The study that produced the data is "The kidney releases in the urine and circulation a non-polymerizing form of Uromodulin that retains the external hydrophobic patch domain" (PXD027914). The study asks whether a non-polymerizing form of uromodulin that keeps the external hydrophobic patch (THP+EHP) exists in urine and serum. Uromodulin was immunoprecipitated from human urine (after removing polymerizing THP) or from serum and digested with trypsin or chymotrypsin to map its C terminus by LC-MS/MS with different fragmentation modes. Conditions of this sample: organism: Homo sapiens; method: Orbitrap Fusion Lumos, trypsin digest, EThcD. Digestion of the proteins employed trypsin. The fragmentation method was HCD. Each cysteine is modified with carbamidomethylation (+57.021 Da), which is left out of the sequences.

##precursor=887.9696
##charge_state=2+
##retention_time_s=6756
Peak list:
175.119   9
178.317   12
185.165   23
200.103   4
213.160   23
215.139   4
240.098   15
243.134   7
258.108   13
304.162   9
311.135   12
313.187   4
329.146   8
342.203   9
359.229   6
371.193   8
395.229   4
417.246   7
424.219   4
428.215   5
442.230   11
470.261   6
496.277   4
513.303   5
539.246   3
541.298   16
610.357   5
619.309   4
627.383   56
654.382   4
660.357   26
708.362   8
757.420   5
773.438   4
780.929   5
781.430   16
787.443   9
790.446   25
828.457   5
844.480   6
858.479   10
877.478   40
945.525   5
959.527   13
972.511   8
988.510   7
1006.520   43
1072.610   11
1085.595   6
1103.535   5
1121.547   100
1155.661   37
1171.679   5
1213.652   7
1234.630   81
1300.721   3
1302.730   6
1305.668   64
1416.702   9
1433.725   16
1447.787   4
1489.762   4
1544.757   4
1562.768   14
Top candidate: VLEQALDESYPLLER, probability 0.99
Mods: none
Monoisotopic mass: 1773.9149 Da
Error: +5.5 ppm
Intensity explained: 75%
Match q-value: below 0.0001
Residues whose order the peaks leave open: V1-L2, P11-L12
Labelled peaks: 175.119 [y1], 304.162 [y2], 417.246 [y3], 627.383 [y5], 790.446 [y6], 877.478 [y7], 1006.520 [y8], 1121.547 [y9], 1234.630 [y10], 1305.668 [y11], 1433.725 [y12], 1562.768 [y13], 213.160 [b2], 342.203 [b3], 470.261 [b4], 541.298 [b5], 654.382 [b6], 513.303 [y4-NH3], 610.357 [y5-NH3], 988.510 [y8-H2O], 1103.535 [y9-H2O], 1416.702 [y12-NH3], 708.362 [y12-H2O^2], 1544.757 [y13-H2O], 185.165 [a2], 200.103 [int QA], 215.139 [int LE-CO], 240.098 [int EQ-H2O], 243.134 [int LE], 258.108 [int EQ], 311.135 [int EQA-H2O], 313.187 [int QAL], 329.146 [int EQA], 371.193 [int LEQ], 428.215 [int QALD], 442.230 [int LEQA]